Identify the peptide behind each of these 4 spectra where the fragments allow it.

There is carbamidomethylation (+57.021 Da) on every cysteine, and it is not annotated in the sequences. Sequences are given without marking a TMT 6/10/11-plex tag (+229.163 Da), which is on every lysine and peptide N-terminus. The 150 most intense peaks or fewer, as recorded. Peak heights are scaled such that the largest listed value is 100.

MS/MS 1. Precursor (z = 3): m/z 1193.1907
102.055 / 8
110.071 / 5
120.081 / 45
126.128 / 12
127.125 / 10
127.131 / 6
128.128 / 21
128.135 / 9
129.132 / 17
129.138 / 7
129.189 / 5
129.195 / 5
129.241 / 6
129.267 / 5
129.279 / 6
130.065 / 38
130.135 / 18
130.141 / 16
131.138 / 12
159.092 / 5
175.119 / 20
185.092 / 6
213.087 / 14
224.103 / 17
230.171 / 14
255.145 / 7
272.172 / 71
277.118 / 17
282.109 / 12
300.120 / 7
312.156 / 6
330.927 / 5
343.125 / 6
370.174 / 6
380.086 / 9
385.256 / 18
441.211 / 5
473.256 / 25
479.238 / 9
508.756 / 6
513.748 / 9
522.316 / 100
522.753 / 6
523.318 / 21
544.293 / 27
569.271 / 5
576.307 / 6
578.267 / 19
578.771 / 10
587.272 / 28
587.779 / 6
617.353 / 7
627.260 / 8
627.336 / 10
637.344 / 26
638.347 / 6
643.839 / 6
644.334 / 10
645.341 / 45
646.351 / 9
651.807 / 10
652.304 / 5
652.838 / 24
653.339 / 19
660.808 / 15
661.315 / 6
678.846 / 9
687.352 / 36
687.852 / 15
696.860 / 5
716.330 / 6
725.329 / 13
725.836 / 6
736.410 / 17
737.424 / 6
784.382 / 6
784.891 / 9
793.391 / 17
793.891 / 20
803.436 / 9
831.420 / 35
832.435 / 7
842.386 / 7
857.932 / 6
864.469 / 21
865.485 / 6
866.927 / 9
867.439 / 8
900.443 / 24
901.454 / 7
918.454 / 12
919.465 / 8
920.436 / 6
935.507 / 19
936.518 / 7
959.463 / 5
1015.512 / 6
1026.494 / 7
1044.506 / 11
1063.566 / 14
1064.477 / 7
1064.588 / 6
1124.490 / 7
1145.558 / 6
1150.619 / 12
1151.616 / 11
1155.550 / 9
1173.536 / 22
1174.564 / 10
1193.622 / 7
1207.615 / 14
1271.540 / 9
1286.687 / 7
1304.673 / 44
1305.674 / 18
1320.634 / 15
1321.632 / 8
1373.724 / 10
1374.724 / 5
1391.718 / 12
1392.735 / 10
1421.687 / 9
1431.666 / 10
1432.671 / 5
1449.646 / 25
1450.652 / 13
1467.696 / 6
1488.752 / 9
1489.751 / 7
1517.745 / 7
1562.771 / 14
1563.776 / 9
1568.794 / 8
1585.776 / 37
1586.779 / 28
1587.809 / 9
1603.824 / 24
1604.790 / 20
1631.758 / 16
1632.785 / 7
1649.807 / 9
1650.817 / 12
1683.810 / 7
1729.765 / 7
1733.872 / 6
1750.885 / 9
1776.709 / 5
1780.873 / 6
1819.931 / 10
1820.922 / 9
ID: GGEATWSGS[Phospho]EFEISFPDS[Phospho]PGSQAQVDHLPR, fairly high; GGEATWS[Phospho]GSEFEISFPDS[Phospho]PGSQAQVDHLPR, very low
Precursor mass error: +1.8 ppm
Intensity explained: 59%
Residues whose order the peaks leave open: G1-E3, G8-F15, P16-S18, G20-S21
Matched peaks under the best match: immonium E = 102.06, immonium H = 110.07, immonium F = 120.08, reporter ion = 126.13, reporter ion = 127.13, reporter ion = 127.13, reporter ion = 128.13, reporter ion = 128.14, reporter ion = 129.13, reporter ion = 129.14, reporter ion = 130.14, reporter ion = 130.14, reporter ion = 131.14, immonium W = 159.09, y1 = 175.12, internal PD-CO = 185.09, internal PD = 213.09, cleaved tag = 230.17, y2-NH3 = 255.15, y2 = 272.17, internal EF = 277.12, internal PGSQ = 370.17, internal PDS[Phospho] = 380.09, y3 = 385.26, internal PGSQA = 441.21, b3 = 473.26, y4 = 522.32, y4 isotope = 523.32, b4 = 544.29, internal PGSQAQ = 569.27, b5-H2O = 627.34, y5 = 637.34, y5 isotope = 638.35, y12-H2O^2+ = 643.84, b5 = 645.34, y12^2+ = 652.84, y12^2+ isotope = 653.34, y13-H3PO4^2+ = 687.35, y13-H3PO4^2+ isotope = 687.85, y6 = 736.41, y15-H3PO4^2+ = 793.39, y15-H3PO4^2+ isotope = 793.89, b6 = 831.42, y15^2+ = 842.39, y7 = 864.47, y16-H3PO4^2+ = 866.93, b7-H2O = 900.44, b7-H2O isotope = 901.45, b7 = 918.45, b7 isotope = 919.47, y8 = 935.51, y8 isotope = 936.52, y9 = 1063.57, b10-H3PO4 = 1173.54, y11 = 1207.62, y12 = 1304.67, y12 isotope = 1305.67, b12-H3PO4 = 1449.65, b12-H3PO4 isotope = 1450.65, y15-H3PO4 = 1585.78, y15-H3PO4 isotope = 1586.78

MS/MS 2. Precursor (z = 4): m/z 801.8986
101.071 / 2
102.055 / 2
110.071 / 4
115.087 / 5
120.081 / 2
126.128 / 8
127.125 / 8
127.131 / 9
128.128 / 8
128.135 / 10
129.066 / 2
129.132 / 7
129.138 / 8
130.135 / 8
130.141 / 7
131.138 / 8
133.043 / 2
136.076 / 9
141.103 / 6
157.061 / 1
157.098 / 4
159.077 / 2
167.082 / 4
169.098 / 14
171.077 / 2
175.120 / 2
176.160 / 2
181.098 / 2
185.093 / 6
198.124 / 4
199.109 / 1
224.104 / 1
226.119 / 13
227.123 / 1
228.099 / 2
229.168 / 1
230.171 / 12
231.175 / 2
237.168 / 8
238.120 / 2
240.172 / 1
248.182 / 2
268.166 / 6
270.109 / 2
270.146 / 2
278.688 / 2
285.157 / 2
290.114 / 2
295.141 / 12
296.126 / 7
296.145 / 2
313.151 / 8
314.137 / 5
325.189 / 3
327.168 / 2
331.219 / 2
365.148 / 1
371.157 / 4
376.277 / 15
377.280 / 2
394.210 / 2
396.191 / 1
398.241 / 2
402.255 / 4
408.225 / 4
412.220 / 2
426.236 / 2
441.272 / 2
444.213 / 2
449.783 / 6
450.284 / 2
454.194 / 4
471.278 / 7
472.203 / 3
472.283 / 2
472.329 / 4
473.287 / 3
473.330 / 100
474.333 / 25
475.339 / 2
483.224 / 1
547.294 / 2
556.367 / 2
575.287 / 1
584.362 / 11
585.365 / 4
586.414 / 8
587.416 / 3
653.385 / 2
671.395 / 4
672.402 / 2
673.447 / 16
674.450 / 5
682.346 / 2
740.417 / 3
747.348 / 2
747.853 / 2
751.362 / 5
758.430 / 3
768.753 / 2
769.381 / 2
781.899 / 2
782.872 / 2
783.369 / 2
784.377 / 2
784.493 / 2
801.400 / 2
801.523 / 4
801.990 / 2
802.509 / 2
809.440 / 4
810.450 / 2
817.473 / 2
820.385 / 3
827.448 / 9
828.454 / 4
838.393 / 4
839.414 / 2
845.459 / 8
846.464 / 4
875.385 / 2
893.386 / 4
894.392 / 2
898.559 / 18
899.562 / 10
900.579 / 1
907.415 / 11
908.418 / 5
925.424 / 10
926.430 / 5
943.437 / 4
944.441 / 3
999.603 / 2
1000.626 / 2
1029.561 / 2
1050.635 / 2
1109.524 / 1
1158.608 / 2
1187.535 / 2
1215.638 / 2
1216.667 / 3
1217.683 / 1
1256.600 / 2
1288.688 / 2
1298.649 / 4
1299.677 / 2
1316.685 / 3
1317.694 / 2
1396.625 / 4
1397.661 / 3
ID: TAS[Phospho]ISSSPSEGTPAVGSYGCTPQSLPK, high
Precursor mass error: +5.9 ppm
Intensity explained: 76%
Residues whose order the peaks leave open: S3-I4, P8-Y18, G19-C20, P22-Q23
Matched peaks: immonium Q = 101.07, immonium E = 102.06, reporter ion = 126.13, reporter ion = 127.13, reporter ion = 127.13, reporter ion = 128.13, reporter ion = 128.14, reporter ion = 129.13, reporter ion = 129.14, reporter ion = 130.14, reporter ion = 130.14, reporter ion = 131.14, immonium C(cam) = 133.04, immonium Y = 136.08, internal PA-CO = 141.10, internal VG = 157.10, internal GT = 159.08, internal SP-H2O = 167.08, internal PA = 169.10, internal TP-H2O = 181.10, internal SP = 185.09, internal PQ-CO = 198.12, internal TP = 199.11, internal PQ = 226.12, internal PQ isotope = 227.12, cleaved tag = 230.17, cleaved tag isotope = 231.18, y2^2+ = 237.17, internal PAV = 268.17, internal TPA = 270.15, internal PQS-H2O = 295.14, internal PSE-H2O = 296.13, internal PQS-H2O isotope = 296.15, internal PQS = 313.15, internal PSE = 314.14, internal PAVG = 325.19, internal TPQ = 327.17, b1 = 331.22, internal GSYG = 365.15, internal PSEG = 371.16, y1 = 376.28, y1 isotope = 377.28, b2 = 402.26, internal PAVGS = 412.22, internal PQSL = 426.24, y6-NH3^2+ = 441.27, y6^2+ = 449.78, y6^2+ isotope = 450.28, b3-H3PO4 = 471.28, internal PSEGT = 472.20, b3-H3PO4 isotope = 472.28, y2 = 473.33, y2 isotope = 474.33, y2 2nd isotope = 475.34, internal PAVGSY = 575.29, b4-H3PO4 = 584.36, b4-H3PO4 isotope = 585.37, y3 = 586.41, y3 isotope = 587.42, b5-H3PO4 = 671.40, b5-H3PO4 isotope = 672.40, y4 = 673.45, y4 isotope = 674.45, b4 = 682.35, b5-H2O = 751.36, b6-H3PO4 = 758.43, b6-H2O = 838.39, b7-H3PO4 = 845.46, b7-H3PO4 isotope = 846.46, y6 = 898.56, y6 isotope = 899.56, b7-H2O = 925.42, b7-H2O isotope = 926.43, b7 = 943.44, b7 isotope = 944.44, y7 = 999.60, y9 = 1216.67, b12-H2O = 1396.63

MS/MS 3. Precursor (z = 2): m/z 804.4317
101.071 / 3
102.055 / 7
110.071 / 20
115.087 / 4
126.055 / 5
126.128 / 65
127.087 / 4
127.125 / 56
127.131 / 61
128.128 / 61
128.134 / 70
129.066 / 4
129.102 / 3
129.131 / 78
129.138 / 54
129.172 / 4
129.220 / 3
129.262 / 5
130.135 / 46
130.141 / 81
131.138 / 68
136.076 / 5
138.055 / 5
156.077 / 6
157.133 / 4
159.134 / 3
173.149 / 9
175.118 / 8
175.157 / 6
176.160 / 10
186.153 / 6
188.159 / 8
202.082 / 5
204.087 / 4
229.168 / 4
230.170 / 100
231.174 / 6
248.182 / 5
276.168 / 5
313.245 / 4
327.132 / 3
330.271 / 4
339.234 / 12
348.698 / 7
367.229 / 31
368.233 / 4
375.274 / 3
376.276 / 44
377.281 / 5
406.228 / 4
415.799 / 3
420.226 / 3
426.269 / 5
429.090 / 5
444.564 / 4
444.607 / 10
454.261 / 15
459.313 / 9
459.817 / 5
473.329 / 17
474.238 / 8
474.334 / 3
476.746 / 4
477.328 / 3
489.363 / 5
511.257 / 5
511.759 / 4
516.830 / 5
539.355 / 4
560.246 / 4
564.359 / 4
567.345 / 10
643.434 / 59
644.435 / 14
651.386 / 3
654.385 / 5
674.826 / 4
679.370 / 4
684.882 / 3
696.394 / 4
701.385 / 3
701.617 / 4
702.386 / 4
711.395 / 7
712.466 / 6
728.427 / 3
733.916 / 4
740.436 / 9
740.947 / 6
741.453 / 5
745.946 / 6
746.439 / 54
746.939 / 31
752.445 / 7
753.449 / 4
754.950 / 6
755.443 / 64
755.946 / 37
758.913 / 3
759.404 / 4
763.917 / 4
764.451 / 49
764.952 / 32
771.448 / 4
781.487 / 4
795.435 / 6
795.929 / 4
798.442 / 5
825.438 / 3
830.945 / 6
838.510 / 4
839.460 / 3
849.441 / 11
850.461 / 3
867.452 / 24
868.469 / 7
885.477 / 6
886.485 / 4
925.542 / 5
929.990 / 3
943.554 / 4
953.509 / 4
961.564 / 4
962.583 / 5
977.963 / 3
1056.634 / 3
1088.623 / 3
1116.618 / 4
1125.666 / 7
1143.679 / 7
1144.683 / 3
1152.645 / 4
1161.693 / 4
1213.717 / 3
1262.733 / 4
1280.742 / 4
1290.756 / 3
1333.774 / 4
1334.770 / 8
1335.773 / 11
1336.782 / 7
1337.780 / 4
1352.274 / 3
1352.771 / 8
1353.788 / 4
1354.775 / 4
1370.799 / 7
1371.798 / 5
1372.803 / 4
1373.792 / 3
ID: HSLSGSS[Phospho]PGIK, high
Precursor mass error: +0.2 ppm
Intensity explained: 62%
Residues whose order the peaks leave open: P8-G9
Matched peaks: immonium H = 110.07, reporter ion = 126.13, reporter ion = 127.13, reporter ion = 127.13, reporter ion = 128.13, reporter ion = 128.13, reporter ion = 129.13, reporter ion = 129.14, reporter ion = 130.14, reporter ion = 130.14, reporter ion = 131.14, cleaved tag = 230.17, cleaved tag isotope = 231.17, a1 = 339.23, b1 = 367.23, b1 isotope = 368.23, y1 = 376.28, y1 isotope = 377.28, a2 = 426.27, b2 = 454.26, y2 = 489.36, a3 = 539.36, b9^2+ = 560.25, b3 = 567.35, y4 = 643.43, y4 isotope = 644.44, b4 = 654.39, b5 = 711.40, y5-H3PO4 = 712.47, p-H3PO4^2+ = 755.44, p-H3PO4^2+ isotope = 755.95, p-H2O^2+ = 795.44, b6 = 798.44, b7-H3PO4 = 867.45, y8-H3PO4 = 943.55, y9-H3PO4 = 1056.63

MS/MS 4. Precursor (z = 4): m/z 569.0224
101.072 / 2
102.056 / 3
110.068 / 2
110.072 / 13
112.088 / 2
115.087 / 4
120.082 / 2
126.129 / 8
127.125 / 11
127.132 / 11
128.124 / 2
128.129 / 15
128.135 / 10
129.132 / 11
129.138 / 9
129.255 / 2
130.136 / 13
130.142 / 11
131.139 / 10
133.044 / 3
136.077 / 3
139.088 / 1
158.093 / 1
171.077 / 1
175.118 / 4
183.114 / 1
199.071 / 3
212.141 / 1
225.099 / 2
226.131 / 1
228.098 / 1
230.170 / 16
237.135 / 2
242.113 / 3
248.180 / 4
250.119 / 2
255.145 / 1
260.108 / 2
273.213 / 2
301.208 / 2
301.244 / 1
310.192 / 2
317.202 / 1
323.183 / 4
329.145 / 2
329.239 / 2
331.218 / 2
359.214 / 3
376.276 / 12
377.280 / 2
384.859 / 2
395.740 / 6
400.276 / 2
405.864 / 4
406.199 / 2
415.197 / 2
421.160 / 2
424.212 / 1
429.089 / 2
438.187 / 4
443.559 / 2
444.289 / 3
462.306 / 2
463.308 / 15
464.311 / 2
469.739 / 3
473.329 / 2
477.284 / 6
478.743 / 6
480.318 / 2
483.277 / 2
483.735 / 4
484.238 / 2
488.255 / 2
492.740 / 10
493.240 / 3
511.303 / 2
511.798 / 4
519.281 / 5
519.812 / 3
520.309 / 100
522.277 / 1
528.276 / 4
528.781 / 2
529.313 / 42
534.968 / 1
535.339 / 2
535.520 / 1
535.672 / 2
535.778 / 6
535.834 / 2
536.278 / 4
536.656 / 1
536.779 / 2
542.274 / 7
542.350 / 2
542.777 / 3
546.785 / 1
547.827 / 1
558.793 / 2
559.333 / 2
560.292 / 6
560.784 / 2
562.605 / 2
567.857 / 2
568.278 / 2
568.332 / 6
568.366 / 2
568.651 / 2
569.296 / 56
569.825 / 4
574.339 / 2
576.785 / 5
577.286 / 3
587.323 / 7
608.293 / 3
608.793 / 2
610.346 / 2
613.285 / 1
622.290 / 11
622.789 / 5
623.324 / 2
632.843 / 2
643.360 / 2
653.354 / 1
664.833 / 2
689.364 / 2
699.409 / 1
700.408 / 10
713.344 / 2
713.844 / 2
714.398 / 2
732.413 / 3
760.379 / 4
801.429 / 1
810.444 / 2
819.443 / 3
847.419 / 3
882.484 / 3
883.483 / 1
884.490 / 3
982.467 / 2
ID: EYTHSHVCIS[Phospho]ASESK, medium; EYTHSHVCISAS[Phospho]ESK, very low
Matched peaks under the best match: immonium E = 102.06, immonium H = 110.07, reporter ion = 126.13, reporter ion = 127.13, reporter ion = 127.13, reporter ion = 128.12, reporter ion = 128.13, reporter ion = 128.14, reporter ion = 129.13, reporter ion = 129.14, reporter ion = 130.14, reporter ion = 130.14, reporter ion = 131.14, immonium C(cam) = 133.04, immonium Y = 136.08, cleaved tag = 230.17, a1 = 331.22, b1 = 359.21, y1 = 376.28, y1 isotope = 377.28, b8^3+ = 415.20, b5^2+ = 424.21, y2 = 463.31, y2 isotope = 464.31, b6-H2O^2+ = 483.74, b6-H2O^2+ isotope = 484.24, b6^2+ = 492.74, b6^2+ isotope = 493.24, b2 = 522.28, b7^2+ = 542.27, b7^2+ isotope = 542.78, y8-H3PO4^2+ = 546.79, y3-H2O = 574.34, b8-H2O^2+ = 613.29, b8^2+ = 622.29, b8^2+ isotope = 622.79, b3 = 623.32, b10-H3PO4^2+ = 713.34, b10-H3PO4^2+ isotope = 713.84, y5-H2O = 732.41, b4 = 760.38, y6-H3PO4 = 819.44, b5 = 847.42

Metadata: Organism(s): Rattus norvegicus. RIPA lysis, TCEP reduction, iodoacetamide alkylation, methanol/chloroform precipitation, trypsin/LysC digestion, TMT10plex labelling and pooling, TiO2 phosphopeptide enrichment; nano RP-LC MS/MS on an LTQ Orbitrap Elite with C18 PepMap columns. The enzyme used for digestion was trypsin. MS instrument: LTQ Orbitrap Elite.